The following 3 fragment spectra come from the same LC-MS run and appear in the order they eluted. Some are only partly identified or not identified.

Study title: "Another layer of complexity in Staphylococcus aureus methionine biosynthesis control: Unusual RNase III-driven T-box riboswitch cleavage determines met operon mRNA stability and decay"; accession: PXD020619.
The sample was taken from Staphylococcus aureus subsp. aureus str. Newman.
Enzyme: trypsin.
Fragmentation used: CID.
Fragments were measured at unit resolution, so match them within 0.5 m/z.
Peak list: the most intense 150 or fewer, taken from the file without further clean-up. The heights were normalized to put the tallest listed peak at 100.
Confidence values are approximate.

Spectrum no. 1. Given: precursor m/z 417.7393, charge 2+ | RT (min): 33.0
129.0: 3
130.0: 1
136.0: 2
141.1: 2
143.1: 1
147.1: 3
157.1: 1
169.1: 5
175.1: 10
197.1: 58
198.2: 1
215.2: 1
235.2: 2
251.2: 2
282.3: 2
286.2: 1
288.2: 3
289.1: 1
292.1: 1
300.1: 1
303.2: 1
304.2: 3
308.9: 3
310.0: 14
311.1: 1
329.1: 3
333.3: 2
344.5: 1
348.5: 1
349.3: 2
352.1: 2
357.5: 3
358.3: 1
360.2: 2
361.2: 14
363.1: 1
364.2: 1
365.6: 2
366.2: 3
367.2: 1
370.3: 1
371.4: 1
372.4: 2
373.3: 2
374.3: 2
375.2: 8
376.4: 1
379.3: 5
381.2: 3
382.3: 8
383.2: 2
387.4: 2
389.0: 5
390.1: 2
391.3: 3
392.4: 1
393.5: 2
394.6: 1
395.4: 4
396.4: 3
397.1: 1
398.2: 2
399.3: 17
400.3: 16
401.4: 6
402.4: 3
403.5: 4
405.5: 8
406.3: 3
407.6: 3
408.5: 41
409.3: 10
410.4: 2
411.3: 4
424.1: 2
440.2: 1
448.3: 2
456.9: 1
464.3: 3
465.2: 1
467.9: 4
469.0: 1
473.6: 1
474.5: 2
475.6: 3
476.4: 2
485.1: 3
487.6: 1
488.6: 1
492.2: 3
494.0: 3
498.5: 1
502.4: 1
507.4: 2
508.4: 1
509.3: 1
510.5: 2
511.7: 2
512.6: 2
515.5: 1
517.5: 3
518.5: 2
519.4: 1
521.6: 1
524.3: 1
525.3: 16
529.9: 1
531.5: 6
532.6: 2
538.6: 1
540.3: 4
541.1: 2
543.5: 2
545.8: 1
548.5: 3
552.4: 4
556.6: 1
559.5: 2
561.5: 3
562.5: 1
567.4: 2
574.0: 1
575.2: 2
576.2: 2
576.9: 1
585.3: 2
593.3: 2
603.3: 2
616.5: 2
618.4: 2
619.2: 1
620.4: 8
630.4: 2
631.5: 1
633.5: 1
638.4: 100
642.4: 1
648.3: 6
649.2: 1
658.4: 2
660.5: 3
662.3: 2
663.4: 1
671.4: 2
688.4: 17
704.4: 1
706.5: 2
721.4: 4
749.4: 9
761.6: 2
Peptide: (+26)-GLLTNYK
Probability: 65%
Competing matches: (+26)-GILTNYK - 25%
The I/L forms fit the peaks equally well.
Assignments for the first candidate:
147.1	y1
169.1	a2
197.1	b2
310.0	y2 or b3
408.5	parent-H2O²⁺
411.3	b4
525.3	y4 or b5
620.4	y5-H2O
638.4	y5
688.4	b6

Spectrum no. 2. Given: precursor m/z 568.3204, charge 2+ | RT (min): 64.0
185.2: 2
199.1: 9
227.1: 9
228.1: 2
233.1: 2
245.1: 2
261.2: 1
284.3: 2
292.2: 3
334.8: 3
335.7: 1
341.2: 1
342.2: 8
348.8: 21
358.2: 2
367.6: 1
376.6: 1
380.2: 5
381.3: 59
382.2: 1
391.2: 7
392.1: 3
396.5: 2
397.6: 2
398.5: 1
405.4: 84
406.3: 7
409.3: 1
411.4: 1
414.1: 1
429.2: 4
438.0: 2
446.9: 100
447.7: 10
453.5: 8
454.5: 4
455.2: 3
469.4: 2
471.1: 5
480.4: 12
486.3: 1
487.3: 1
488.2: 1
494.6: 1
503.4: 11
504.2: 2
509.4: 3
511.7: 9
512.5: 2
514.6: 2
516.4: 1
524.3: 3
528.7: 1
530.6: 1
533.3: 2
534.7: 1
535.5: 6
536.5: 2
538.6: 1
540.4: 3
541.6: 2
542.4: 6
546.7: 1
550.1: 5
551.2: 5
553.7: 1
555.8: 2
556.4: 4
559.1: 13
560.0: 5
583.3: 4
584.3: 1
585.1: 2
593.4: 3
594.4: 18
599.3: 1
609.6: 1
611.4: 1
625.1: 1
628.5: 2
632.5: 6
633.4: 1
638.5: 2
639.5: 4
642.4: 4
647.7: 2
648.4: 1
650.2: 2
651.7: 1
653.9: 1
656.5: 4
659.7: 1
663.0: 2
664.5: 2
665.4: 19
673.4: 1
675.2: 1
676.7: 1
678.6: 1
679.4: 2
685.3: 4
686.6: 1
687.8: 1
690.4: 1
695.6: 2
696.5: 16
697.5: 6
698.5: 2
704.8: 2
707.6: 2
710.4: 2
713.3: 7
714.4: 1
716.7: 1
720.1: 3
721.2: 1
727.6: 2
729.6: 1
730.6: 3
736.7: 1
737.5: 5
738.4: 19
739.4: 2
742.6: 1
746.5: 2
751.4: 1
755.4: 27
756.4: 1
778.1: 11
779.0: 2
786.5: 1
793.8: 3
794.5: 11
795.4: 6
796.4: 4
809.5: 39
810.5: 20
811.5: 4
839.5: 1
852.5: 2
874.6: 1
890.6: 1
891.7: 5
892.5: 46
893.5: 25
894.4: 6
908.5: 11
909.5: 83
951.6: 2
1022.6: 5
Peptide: ILDEANVPVR(+10)
Probability: 99%
Competing matches: n/a
Assignments:
185.2	y1
199.1	a2
227.1	b2
284.3	y2
342.2	b3
381.3	y3
382.2	y3 M+1
480.4	y4
511.7	y9²⁺
524.3	b5-H2O
542.4	b5
559.1	parent-H2O²⁺
594.4	y5
656.5	b6
665.4	y6
737.5	b7-H2O
738.4	b7-NH3
739.4	b7-NH3 M+1
755.4	b7
756.4	b7 M+1
794.5	y7
795.4	y7 M+1
892.5	y8-NH3
893.5	y8-NH3 M+1
909.5	y8
951.6	b9
1022.6	y9

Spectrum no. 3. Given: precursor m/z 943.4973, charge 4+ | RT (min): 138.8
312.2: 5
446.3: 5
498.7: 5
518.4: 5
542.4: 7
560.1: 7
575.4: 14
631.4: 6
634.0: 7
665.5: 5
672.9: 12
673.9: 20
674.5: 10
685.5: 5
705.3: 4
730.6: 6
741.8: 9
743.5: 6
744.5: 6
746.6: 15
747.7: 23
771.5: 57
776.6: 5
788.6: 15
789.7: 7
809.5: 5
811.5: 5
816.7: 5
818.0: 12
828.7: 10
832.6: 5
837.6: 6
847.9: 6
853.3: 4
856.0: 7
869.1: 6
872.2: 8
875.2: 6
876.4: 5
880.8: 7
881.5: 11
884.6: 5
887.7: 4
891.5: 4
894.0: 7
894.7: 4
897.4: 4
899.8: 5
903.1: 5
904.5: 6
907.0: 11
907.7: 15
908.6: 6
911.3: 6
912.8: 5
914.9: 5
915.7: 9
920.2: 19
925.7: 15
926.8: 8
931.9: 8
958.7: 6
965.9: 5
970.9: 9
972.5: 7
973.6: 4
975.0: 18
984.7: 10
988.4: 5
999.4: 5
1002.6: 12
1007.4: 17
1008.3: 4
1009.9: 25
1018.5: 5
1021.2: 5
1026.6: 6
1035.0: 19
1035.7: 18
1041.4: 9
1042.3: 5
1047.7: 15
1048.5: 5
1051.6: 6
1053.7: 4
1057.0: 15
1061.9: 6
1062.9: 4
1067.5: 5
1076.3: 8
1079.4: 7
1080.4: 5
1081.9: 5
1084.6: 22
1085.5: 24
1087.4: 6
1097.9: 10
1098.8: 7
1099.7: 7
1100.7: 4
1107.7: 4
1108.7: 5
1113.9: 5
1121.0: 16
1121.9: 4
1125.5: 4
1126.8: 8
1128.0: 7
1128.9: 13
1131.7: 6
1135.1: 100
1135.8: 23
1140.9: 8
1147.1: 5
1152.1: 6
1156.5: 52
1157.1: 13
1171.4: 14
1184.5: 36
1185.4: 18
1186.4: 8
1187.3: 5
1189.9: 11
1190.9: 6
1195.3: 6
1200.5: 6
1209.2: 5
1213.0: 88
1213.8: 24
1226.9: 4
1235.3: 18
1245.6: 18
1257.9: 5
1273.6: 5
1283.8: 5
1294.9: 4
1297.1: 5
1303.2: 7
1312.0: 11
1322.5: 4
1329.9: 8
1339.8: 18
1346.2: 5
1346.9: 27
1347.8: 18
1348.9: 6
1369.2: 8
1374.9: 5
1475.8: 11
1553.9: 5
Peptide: ADFN(deam)VPLKDGEITNDNRIVQALPTIQYIIEQGGK
Probability: 45%
Competing matches: ADFNVPLKDGEITN(deam)DNRIVQALPTIQYIIEQGGK - 25%; ADFNVPLKDGEITNDN(deam)RIVQALPTIQYIIEQGGK - 20%
Same sequence; the site is what is uncertain.
Assignments for the first candidate:
631.4	y6
771.5	b21³⁺
907.7	y8
908.6	y8 M+1
984.7	b9-NH3
1035.7	y9
1085.5	b29³⁺
1128.9	y20²⁺
1156.5	b21²⁺
1171.4	b31³⁺
1213.0	b22²⁺
1346.9	y12
1347.8	y12 M+1
1369.2	b25²⁺